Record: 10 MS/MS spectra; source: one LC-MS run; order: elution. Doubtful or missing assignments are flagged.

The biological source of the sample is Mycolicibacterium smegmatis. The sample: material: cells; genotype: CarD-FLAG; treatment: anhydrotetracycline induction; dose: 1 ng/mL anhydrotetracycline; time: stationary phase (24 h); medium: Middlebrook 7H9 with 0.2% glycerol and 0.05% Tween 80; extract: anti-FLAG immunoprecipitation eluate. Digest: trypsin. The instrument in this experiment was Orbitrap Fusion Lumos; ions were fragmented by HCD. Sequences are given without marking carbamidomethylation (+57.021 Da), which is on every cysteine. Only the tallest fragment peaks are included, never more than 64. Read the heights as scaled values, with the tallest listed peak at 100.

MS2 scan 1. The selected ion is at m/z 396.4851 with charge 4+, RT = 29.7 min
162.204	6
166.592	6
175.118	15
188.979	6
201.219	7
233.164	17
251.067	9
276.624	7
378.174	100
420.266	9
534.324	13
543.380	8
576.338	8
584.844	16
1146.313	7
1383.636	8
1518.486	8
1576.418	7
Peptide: FLGPTLDGVRPVRR - 90%
Mass error: +0.6 ppm; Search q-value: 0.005; Observed mass: 1581.911 Da
Fragment assignments:
* 233.164 = a2
* 584.844 = y10++
* 175.118 = y1
* 534.324 = y9++
* 420.266 = y7++
* 576.338 = y10-NH3++

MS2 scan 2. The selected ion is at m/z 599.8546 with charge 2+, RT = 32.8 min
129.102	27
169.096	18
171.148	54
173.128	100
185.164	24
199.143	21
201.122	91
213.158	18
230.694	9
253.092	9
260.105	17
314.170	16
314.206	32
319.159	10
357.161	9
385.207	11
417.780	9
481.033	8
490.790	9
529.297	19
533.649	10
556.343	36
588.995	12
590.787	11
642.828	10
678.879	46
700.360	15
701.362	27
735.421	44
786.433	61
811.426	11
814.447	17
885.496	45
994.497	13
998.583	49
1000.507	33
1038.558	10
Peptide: TVLVTEPQLAK - 90%
Mass error: -1.9 ppm; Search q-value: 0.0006; Observed mass: 1197.695 Da
Fragment assignments:
* 173.128 = a2
* 201.122 = b2
* 786.433 = y7
* 998.583 = y9
* 885.496 = y8
* 556.343 = y5
* 314.206 = b3
* 129.102 = y1-H2O
* 185.164 = int VL-CO
* 213.158 = int VL
* 385.207 = y7-NH3++
* 490.790 = y9-H2O++

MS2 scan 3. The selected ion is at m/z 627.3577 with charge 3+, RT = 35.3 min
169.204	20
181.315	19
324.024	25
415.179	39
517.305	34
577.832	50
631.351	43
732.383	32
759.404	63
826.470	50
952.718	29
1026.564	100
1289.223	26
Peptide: LDGEIVVKPAVGAGSAGALR - 90%
Mass error: -0.8 ppm; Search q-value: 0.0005; Observed mass: 1879.051 Da
Fragment assignments:
* 1026.564 = y12
* 759.404 = y9
* 577.832 = y13++
* 826.470 = y18++
* 631.351 = y7
* 415.179 = b4

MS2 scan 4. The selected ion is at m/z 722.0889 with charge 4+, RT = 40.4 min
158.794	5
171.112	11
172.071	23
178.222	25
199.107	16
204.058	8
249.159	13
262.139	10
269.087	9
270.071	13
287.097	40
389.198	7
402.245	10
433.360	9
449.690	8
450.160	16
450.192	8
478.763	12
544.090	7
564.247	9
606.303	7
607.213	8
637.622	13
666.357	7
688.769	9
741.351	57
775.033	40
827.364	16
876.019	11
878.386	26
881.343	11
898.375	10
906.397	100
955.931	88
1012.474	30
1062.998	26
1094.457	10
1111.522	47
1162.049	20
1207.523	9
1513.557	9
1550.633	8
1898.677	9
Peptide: NGDYITPTIVGTGEHDYDRDLNYTR - 90%
Mass error: +0.0 ppm; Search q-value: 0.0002; Observed mass: 2884.326 Da
Fragment assignments:
* 906.397 = y15++
* 955.931 = y16++
* 741.351 = y19+++
* 1111.522 = y19++
* 775.033 = y20+++
* 287.097 = b3
* 1012.474 = y17++
* 1062.998 = y18++
* 172.071 = b2
* 1162.049 = y20++
* 450.160 = b4
* 199.107 = int TP
* 827.364 = y13++
* 637.622 = y16+++
* 270.071 = b3-NH3
* 171.112 = int TP-CO
* 269.087 = b3-H2O
* 666.357 = y5

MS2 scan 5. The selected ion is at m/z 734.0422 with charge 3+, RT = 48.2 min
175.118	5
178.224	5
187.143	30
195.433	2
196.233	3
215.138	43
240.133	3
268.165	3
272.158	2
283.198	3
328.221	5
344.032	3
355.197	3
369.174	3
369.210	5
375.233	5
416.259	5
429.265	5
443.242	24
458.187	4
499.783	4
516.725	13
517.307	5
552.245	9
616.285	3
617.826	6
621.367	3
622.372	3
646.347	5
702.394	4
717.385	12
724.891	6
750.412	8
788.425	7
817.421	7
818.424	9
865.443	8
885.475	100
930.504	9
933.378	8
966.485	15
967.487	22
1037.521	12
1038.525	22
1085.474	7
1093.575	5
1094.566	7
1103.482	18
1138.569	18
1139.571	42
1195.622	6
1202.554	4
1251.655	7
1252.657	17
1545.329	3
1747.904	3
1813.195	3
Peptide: ATGTDAEESAVAVLPAAETAVAR - 90%
Mass error: +1.3 ppm; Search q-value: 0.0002; Observed mass: 2199.105 Da
Fragment assignments:
* 885.475 = y9
* 443.242 = y9++
* 1103.482 = b12
* 717.385 = y7
* 933.378 = b10
* 788.425 = y8
* 1085.474 = b12-H2O
* 175.118 = y1
* 517.307 = y5
* 646.347 = y6
* 416.259 = y4
* 499.783 = y10++
* 1202.554 = b13
* 240.133 = int PAA
* 369.174 = int PAAE
* 272.158 = int TAV
Further peaks fit a co-eluting peptide: TLITATDEFVVTR, 2+, precursor 733.40. Ions: b2 215.138, b3 328.221, y3 375.233, y5 621.367, y6 750.412, y7 865.443, y8 966.485, y9 1037.521, y10 1138.569, y11 1251.655

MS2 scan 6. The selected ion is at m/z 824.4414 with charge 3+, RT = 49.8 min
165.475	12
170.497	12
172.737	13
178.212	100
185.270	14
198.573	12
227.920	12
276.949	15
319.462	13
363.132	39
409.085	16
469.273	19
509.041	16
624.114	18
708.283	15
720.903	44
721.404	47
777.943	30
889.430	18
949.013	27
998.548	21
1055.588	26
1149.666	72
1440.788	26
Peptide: M(+15.99)SQIVDEVLPGHPAGILAGPNIAR - 60%
Observed mass: 2470.302 Da
Fragment assignments:
* 1149.666 = y12
* 721.404 = y15++ isotope
* 720.903 = y15++
* 363.132 = b3
* 949.013 = y19++
* 1440.788 = y15
* 998.548 = y20++

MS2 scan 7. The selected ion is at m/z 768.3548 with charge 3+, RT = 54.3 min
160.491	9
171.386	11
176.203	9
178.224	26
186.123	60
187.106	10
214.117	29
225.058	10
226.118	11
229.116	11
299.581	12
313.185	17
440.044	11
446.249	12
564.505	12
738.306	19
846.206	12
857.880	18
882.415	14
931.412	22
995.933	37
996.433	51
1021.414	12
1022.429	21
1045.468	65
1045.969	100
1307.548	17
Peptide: NVVEFGNRDGAFDDLANYMR - 90%
Mass error: -0.5 ppm; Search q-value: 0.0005; Observed mass: 2302.043 Da
Fragment assignments:
* 1045.969 = y18++ isotope
* 1045.468 = y18++
* 186.123 = a2
* 996.433 = y17++ isotope
* 995.933 = y17++
* 214.117 = b2
* 931.412 = y16++
* 857.880 = y15++
* 313.185 = b3
* 882.415 = y7
* 229.116 = int VE

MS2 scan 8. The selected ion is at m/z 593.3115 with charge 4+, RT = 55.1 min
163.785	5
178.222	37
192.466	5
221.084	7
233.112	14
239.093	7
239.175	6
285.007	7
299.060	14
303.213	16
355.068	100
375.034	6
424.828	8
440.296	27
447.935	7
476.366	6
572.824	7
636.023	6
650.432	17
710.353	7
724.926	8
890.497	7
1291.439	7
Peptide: RLLGPLADDCDGVVGLMLGDKR - 60%
Observed mass: 2369.217 Da
Fragment assignments:
* 440.296 = b4
* 650.432 = b6
* 303.213 = y2
* 710.353 = y13++
* 572.824 = y11++

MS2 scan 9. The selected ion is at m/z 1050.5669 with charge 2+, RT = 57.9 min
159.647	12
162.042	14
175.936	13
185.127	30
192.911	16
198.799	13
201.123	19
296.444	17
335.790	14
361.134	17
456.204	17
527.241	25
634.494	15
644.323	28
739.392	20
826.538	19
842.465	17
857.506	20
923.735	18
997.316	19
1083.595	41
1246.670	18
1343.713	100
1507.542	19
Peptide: ALVTGSDLPYPEGVAAAEVLK - 90%
Mass error: +2.0 ppm; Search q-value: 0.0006; Observed mass: 2099.119 Da
Fragment assignments:
* 1343.713 = y13
* 1083.595 = y11
* 185.127 = b2
* 644.323 = b7
* 857.506 = y9
* 739.392 = b8-H2O
* 201.123 = int VT
* 1246.670 = y12
* 361.134 = int TGSD

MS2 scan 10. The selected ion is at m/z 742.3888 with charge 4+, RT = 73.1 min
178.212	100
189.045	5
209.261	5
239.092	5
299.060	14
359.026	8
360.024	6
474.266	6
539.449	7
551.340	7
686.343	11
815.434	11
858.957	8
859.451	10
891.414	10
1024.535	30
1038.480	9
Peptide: TGQEYIAQFLVSGAGGLHIPQIPDIEGR - 90%
Mass error: -1.2 ppm; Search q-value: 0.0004; Observed mass: 2965.526 Da
Fragment assignments:
* 1024.535 = y9
* 686.343 = y6
* 815.434 = y16++
* 859.451 = y17++ isotope
* 891.414 = b8
* 1038.480 = b9
* 858.957 = y17++
* 474.266 = y4